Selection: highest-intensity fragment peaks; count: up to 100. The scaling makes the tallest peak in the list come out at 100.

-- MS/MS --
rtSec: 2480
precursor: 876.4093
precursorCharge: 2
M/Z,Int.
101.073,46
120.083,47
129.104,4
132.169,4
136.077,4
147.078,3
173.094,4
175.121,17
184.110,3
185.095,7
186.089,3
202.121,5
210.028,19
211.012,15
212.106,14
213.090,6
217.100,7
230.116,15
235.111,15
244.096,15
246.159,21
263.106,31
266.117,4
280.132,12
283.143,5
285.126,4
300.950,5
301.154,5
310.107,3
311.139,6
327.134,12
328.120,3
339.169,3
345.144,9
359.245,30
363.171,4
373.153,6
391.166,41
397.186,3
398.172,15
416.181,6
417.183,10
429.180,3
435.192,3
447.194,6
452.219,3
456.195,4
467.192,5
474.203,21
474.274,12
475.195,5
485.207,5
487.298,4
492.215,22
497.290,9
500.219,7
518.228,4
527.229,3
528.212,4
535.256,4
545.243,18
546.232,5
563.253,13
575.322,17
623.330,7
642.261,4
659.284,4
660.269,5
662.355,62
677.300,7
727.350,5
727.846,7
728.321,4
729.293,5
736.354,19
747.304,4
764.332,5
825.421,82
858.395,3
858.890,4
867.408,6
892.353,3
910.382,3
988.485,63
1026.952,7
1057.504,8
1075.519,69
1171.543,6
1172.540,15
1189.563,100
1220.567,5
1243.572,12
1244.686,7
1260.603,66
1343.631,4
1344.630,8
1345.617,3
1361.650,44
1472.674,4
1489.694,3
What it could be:
1. FDQTANSYYSTDIAR, probability 0.99
Elemental formula: C76H110N20O28
Mass error: +13.8 ppm
Explained intensity: 80%
Bond coverage: 13 of 14
Measured neutral mass: 1750.804 Da
Order not fixed by the main ion series: F1-D2
Matched peaks:
101.073 imm Q
120.083 imm F
136.077 imm Y
173.094 int TA
175.121 y1
186.089 int AN
202.121 int QT-CO
212.106 int QT-H2O
230.116 int QT
235.111 a2
244.096 int DQ
246.159 y2
263.106 b2
283.143 int QTA-H2O
301.154 int QTA
327.134 int DQT-H2O
345.144 int DQT
359.245 y3
363.171 a3
373.153 b3-H2O
391.166 b3
416.181 int DQTA
474.203 b4-H2O
474.274 y4
492.215 b4
528.212 int NSYY
535.256 a5
545.243 b5-H2O
546.232 b5-NH3
563.253 b5
575.322 y5
659.284 b6-H2O
660.269 b6-NH3
662.355 y6
677.300 b6
736.354 y13-H2O^2+
747.304 b7-NH3
764.332 b7
825.421 y7
867.408 p-H2O^2+
988.485 y8
1057.504 y9-H2O
1075.519 y9
1171.543 y10-H2O
1172.540 y10-NH3
1189.563 y10
1243.572 y11-NH3
1260.603 y11
1343.631 y12-H2O
1344.630 y12-NH3
1361.650 y12
1472.674 y13-NH3

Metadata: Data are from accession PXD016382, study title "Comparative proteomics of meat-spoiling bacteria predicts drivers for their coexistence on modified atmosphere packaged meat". The sample: material: bacterial cells; medium: meat simulation medium; time: exponential growth phase. Protease used: trypsin. How were the spectra acquired? On Q Exactive HF-X, using HCD.